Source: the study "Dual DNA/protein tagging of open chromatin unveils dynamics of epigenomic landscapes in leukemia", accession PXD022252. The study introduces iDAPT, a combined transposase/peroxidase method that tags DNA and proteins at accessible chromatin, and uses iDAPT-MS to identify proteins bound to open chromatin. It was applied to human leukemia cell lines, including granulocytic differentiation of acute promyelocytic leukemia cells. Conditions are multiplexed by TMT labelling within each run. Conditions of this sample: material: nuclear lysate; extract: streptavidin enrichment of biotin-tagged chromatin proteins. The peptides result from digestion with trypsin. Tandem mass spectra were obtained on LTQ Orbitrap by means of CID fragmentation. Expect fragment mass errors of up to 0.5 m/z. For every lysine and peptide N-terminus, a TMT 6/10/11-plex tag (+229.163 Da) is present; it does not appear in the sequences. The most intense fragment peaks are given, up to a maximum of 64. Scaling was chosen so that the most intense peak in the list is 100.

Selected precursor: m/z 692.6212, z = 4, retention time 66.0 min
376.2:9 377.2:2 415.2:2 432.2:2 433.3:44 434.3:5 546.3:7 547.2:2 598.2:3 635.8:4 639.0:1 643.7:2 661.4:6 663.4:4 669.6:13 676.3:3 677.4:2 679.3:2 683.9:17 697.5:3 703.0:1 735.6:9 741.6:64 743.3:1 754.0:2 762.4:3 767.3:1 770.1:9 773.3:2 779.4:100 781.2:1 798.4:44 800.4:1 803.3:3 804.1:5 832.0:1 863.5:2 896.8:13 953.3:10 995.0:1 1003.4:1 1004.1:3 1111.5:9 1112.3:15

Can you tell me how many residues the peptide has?
Number of residues: 20.

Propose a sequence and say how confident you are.
* RHTDVQFYTEVGEITTDLGK	99%

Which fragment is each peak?
376.2	y1
377.2	y1 isotope
433.3	y2
434.3	y2 isotope
546.3	y3
547.2	y3 isotope
661.4	y4
669.6	b15+++
735.6	b17-H2O+++ or b17-NH3+++
741.6	b17+++
754.0	b10++
762.4	y5
779.4	b18+++
798.4	b19+++
803.3	b11++
896.8	b13++
953.3	b14++
1111.5	b17++

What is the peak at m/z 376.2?
m/z 376.2 is identified as y1, representing the last residue (K), charge 1+.

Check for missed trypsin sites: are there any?
1, located after R1.

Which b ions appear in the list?
b10, b11, b13, b14, b15, b17, b18 and b19.